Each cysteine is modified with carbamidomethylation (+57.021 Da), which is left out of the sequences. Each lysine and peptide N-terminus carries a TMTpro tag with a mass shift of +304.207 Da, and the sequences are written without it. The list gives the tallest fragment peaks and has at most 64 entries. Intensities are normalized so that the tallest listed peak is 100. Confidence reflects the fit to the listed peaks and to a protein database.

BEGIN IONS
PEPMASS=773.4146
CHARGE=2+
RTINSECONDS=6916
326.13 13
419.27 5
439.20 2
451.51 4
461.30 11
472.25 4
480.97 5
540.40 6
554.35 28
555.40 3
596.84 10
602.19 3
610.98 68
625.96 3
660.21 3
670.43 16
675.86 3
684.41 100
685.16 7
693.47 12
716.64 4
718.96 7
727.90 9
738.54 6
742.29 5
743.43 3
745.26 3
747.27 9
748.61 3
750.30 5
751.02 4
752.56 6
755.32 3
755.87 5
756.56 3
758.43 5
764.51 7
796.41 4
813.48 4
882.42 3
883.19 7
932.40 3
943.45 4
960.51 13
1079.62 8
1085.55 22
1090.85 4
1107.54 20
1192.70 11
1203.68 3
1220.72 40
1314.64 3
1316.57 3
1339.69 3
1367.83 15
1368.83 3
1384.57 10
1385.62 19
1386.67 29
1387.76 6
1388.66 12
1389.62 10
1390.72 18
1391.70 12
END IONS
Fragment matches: 326.13 [y2 +FC] | 439.20 [y3 +L] | 1085.55 [y9] | 461.30 [b1 +R] | 813.48 [b5] | 960.51 [b6 +F] | 1107.54 [b7 +F] | 554.35 [b7²⁺] | 1220.72 [b8 +L] | 610.98 [b8²⁺] | 1367.83 [b9 +F] | 684.41 [b9²⁺] | 540.40 [b2-H2O] | 796.41 [b5-NH3] | 943.45 [b6-NH3] | 1203.68 [b8-NH3] | 1079.62 [a7] | 1192.70 [a8] | 764.51 [p-H2O²⁺] | 1368.83 [b9 iso1]
Peptide matches:
1. RPPSAFFLFC: firm
Modifications: only the fixed ones
Molecular formula: C68[13C]7H109N15[15N]2O16S
Monoisotopic mass: 1544.8134 Da
Error: +0.8 ppm
Intensity explained: 56%
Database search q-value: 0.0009
Stretches of unproven order: P2-A5

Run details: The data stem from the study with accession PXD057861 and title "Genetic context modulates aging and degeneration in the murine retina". The sample was prepared from Mus musculus. Sample conditions: material: retina; mixed conditions: nine mouse strains at 4, 12 and 18 months, both sexes, plus pooled carrier channel. The peptides result from digestion with trypsin. Data were collected with CID fragmentation on Orbitrap Eclipse. Fragment masses are of low resolution, good to about 0.5 m/z.